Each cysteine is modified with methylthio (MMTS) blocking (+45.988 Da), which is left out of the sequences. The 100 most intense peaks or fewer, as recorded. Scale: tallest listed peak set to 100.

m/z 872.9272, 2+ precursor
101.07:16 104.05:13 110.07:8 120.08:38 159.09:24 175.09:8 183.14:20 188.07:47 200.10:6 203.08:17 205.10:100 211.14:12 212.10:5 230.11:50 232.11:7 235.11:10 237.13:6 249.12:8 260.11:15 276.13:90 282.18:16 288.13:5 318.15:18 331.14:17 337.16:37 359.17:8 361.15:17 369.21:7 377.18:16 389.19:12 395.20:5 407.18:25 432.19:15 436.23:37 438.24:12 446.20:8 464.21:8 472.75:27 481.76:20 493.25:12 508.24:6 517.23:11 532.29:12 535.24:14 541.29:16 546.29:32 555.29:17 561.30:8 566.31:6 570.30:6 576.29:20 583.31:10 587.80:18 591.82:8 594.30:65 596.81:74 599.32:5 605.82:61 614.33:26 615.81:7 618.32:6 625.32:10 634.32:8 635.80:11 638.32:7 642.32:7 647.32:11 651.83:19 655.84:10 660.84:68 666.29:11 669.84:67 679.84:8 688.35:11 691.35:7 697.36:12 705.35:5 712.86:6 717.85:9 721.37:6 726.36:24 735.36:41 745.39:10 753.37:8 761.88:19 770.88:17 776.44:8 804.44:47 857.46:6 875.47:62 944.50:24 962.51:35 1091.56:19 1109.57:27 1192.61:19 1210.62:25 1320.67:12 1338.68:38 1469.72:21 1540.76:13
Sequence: AQHVGTPIASFTQMAW
Estimated confidence: 0.99
Elemental formula: C79H117N21O22S
Bonds covered: 13 of 15
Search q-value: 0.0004
Measured neutral mass: 1743.840 Da
Peptide ends: one end was not made by the enzyme
Residues whose order the peaks leave open: A1-Q2, P7-I8
Assignments: y1 (205.10); y2 (276.13); y3 (407.18); b2 (200.10); b3 (337.16); b4 (436.23); b5 (493.25); b6 (594.30); b8 (804.44); b9 (875.47); b9²⁺ (438.24); b10 (962.51); b10²⁺ (481.76); b11 (1109.57); b11²⁺ (555.29); b12 (1210.62); b12²⁺ (605.82); b13 (1338.68); b13²⁺ (669.84); b14 (1469.72); b14²⁺ (735.36); b15 (1540.76); b15²⁺ (770.88); y4-H2O (517.23); b6-H2O (576.29); b9-H2O (857.46); b10-H2O (944.50); b10-H2O²⁺ (472.75); b11-H2O (1091.56); b11-H2O²⁺ (546.29); b12-H2O (1192.61); b12-H2O²⁺ (596.81); b13-H2O (1320.67); b13-H2O²⁺ (660.84); b14-H2O²⁺ (726.36); b15-H2O²⁺ (761.88); a6 (566.31); a8 (776.44); int. MA-CO (175.09); int. MA (203.08); int. TQ (230.11); int. QM-CO (232.11); int. SF (235.11); int. HV (237.13); int. FT (249.12); int. QM (260.11); int. PIA (282.18); int. QMA (331.14); int. TQM (361.15); int. GTPI (369.21); int. FTQ (377.18); int. HVGT (395.20); int. TQMA (432.19); int. SFTQ (464.21); immonium Q (101.07); immonium M (104.05); immonium H (110.07); immonium F (120.08); immonium W (159.09)

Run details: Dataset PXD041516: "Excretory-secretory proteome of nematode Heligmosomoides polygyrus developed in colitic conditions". The sample is from Heligmosomoides polygyrus bakeri. Conditions of this sample: material: excretory-secretory products; time: L4 stage (6 days post infection). Enzymatic digestion was performed using trypsin. Spectra from LTQ Orbitrap Elite.